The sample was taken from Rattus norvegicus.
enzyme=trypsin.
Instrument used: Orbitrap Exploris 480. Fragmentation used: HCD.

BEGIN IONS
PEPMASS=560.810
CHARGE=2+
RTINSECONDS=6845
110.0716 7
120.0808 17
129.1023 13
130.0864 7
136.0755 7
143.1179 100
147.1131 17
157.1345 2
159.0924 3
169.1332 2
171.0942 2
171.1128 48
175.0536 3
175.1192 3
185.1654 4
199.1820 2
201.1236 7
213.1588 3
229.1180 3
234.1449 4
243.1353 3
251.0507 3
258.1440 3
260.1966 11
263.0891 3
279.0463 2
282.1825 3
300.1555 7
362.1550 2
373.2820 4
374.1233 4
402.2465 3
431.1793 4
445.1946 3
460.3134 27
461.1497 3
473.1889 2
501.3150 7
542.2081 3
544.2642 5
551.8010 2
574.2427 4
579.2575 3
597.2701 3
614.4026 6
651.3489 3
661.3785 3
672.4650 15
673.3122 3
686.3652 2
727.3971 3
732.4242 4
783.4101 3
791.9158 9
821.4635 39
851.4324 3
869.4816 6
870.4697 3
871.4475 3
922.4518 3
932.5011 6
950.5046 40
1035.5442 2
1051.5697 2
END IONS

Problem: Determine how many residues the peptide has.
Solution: A total of 10 residues.

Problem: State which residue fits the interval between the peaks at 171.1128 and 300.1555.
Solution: For a gap of 129.0427, the match is glutamate (E), with residue mass 129.0426.

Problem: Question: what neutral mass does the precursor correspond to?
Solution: 1119.605 Da. Working: subtract the proton mass 1.00728 from the m/z, then multiply by 2.

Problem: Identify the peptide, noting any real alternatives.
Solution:
- GLEC[+45.9877]LVSILK: 99%

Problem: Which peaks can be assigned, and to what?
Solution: y1-H2O (129.1023), y1-NH3 (130.0864), a2 (143.1179), y1 (147.1131), b2 (171.1128), int(LV-CO) (185.1654), int(SI) (201.1236), int(LV) (213.1588), int(LE) (243.1353), int(EC[+45.9877]-CO) (251.0507), y2 (260.1966), int(C[+45.9877]L) (263.0891), int(EC[+45.9877]) (279.0463), b3 (300.1555), int(C[+45.9877]LV) (362.1550), y3 (373.2820), y4 (460.3134), precursor-H2O^2+ (551.8010), y6 (672.4650), y7 (821.4635), y8-H2O (932.5011), y8 (950.5046)

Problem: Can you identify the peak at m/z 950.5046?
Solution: The ion y8 gives the peak at m/z 950.5046; it corresponds to the last 8 residues (ECLVSILK), charge 1+.

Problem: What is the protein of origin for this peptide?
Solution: Brefeldin A-inhibited guanine nucleotide-exchange protein 1 (Arfgef1, D4A631), residues 609 to 618; number of other genes with the same peptide: 2.